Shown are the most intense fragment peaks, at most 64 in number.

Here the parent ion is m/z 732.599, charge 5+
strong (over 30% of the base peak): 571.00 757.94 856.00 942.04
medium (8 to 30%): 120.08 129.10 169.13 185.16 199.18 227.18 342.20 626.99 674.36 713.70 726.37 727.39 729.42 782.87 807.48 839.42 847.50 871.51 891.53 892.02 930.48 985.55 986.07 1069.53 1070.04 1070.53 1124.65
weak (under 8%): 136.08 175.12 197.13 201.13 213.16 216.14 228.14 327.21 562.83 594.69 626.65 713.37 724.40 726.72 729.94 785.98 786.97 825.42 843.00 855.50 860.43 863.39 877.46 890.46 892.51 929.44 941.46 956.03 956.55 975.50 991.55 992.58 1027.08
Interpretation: DFSKPVGEVM(+15.99)TKDNLVTAPVGTTLEQAKEILRR (90%)
Formula: C159H268N44O52S
Monoisotopic mass: 3657.9400 Da
Share of listed intensity explained: 61%
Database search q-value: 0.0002
Precursor neutral mass: 3657.959 Da
Order not shown by the fragments: D1-V6, G7-E8, V9-N14, T22-R32
Fragment ions:
m/z 120.08: immonium F
m/z 169.13: int(PV-CO)
m/z 175.12: y1
m/z 185.16: int(LV-CO)
m/z 197.13: int(PV)
m/z 199.18: int(IL-CO)
m/z 201.13: int(VT)
m/z 213.16: int(LV)
m/z 216.14: int(SK)
m/z 227.18: int(IL)
m/z 228.14: int(NL)
m/z 327.21: int(NLV)
m/z 562.83: y9-H2O^2+
m/z 571.00: y15^3+
m/z 594.69: y16^3+
m/z 626.65: b17^3+
m/z 626.99: b17^3+ 13C
m/z 674.36: b6
m/z 713.37: b7-H2O
m/z 729.42: y12^2+
m/z 757.94: y13^2+
m/z 782.87: b14^2+
m/z 807.48: y14^2+
m/z 839.42: b15^2+
m/z 847.50: y15-NH3^2+
m/z 856.00: y15^2+
m/z 860.43: b8
m/z 891.53: y16^2+
m/z 930.48: b17-H2O^2+
m/z 942.04: y17^2+
m/z 1124.65: y9-H2O

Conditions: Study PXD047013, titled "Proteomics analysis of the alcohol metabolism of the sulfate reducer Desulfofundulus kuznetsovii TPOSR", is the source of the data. Source organism: Desulfofundulus sp. TPOSR. Sample conditions: strain: TPOSR (DSM 110707); genome: GCF_011393055.1; material: cells; treatment: lactate (20 mM) as electron donor; time: mid-exponential phase. Enzyme: trypsin. The measurements used Orbitrap Exploris 480 as the mass spectrometer and HCD for fragmentation.